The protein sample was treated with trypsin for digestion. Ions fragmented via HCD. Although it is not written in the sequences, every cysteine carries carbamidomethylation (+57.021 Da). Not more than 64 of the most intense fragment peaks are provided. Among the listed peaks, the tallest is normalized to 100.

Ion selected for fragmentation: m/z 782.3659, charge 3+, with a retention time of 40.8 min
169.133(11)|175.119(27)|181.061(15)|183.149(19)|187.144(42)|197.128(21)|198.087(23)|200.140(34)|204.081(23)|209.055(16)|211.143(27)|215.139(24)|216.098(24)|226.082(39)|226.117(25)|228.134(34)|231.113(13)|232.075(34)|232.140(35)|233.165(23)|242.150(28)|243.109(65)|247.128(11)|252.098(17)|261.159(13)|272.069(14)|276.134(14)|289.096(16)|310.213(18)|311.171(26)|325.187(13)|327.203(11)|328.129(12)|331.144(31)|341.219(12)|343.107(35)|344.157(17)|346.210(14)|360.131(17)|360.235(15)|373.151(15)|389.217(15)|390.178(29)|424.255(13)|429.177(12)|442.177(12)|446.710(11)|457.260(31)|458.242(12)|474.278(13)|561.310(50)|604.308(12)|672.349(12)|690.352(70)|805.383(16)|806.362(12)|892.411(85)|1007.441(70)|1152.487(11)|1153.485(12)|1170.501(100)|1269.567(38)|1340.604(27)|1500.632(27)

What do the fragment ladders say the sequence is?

The precursor ion (m/z 782.3659, charge 3+) has a neutral mass of 2344.076 Da.

Beginning at water plus a proton (19.018), read the y ions from the C-terminus:
y1 175.119: +156.101 = R
y2 232.140: +57.021 = G
y3 360.235: +128.095 = K
y4 474.278: +114.043 = N
y5 561.310: +87.032 = S
y6 690.352: +129.042 = E
y7 805.383: +115.031 = D
y8 892.411: +87.028 = S
y9 1007.441: +115.030 = D
y10 1170.501: +163.060 = Y
y11 1269.567: +99.066 = V
y12 1340.604: +71.037 = A
y13 1500.632: +160.028 = C(+57.02)
End of the y ladder to MH+: 844.45 = residues not identified by this step

b ions read from the N-terminal end; the starting point is a proton (1.007):
b2 215.139: +214.132 = a mass that would fit L/I + T
b(n) 604.308: +389.169 = residues not identified by this step

Given the precursor mass, the b ion at 604.308 and the y ion at 1500.632 break bonds that are 241.15 apart: a mass that would fit L/I + Q

That gives <214.132><389.169><241.15>CAVYDSDESNKGR; these steps do not settle the rest.

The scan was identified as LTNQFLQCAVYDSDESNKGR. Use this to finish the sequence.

214.132 Da is LT, whose residues add up to 214.132.
389.169 Da is NQF, whose residues add up to 389.170.
241.15 Da is LQ, whose residues add up to 241.143.
The whole peptide comes to 2344.075 Da, against 2344.076 measured.

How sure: secure
Marked peaks: 175.119 y(1), 187.144 a(2), 197.128 b(2)-H2O, 198.087 int(TN-H2O), 204.081 int(CA-CO), 215.139 b(2), 216.098 int(TN), 232.075 int(CA), 232.140 y(2), 233.165 int(FL-CO), 242.150 int(LQ), 243.109 int(NQ), 261.159 int(FL), 276.134 int(QF), 289.096 int(QC), 311.171 b(3)-H2O, 331.144 int(CAV), 344.157 int(TNQ), 360.131 int(QCA), 360.235 y(3), 389.217 int(QFL), 390.178 int(NQF), 446.710 y(8)(2+), 474.278 y(4), 561.310 y(5), 604.308 b(5), 690.352 y(6), 805.383 y(7), 892.411 y(8), 1007.441 y(9), 1152.487 y(10)-H2O, 1153.485 y(10)-NH3, 1170.501 y(10), 1269.567 y(11), 1340.604 y(12), 1500.632 y(13)